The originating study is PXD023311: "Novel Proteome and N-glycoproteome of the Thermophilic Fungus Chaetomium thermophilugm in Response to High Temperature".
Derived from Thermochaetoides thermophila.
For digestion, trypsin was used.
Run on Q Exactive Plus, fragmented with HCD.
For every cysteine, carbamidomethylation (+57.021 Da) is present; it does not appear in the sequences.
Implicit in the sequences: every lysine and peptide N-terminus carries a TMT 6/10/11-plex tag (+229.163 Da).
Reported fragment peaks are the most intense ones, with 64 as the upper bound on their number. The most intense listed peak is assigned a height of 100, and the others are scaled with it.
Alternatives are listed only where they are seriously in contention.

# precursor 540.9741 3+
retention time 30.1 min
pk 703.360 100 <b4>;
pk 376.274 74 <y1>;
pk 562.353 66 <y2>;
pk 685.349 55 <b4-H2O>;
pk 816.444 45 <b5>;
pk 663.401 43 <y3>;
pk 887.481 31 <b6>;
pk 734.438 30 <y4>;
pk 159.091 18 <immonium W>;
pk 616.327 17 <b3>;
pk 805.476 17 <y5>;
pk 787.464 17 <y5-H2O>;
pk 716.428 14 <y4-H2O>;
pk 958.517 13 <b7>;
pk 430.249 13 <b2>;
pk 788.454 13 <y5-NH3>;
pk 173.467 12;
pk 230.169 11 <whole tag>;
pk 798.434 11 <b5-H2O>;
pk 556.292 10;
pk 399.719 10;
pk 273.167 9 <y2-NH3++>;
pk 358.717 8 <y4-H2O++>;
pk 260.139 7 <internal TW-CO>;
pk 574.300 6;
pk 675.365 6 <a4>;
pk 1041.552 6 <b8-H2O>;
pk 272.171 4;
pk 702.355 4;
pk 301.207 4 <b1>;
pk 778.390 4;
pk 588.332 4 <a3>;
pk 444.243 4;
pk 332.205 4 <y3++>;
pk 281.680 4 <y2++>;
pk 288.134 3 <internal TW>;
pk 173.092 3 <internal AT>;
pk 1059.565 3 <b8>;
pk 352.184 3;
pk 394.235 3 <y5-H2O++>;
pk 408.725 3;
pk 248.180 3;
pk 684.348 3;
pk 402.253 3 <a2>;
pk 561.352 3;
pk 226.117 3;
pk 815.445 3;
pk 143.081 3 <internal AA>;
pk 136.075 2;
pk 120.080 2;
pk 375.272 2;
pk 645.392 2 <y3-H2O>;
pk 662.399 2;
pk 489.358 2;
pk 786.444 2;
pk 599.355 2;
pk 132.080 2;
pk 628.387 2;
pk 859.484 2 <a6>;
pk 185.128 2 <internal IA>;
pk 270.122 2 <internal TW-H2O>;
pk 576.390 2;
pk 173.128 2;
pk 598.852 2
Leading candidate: AEWSIAATWK
Conf.: 0.99
Other contenders: none in contention
Mods: only the fixed ones
Mass error: -4.5 ppm
Backbone bonds with an ion: 9 of 9
Measured neutral mass: 1619.900 Da
Order not shown by the fragments: none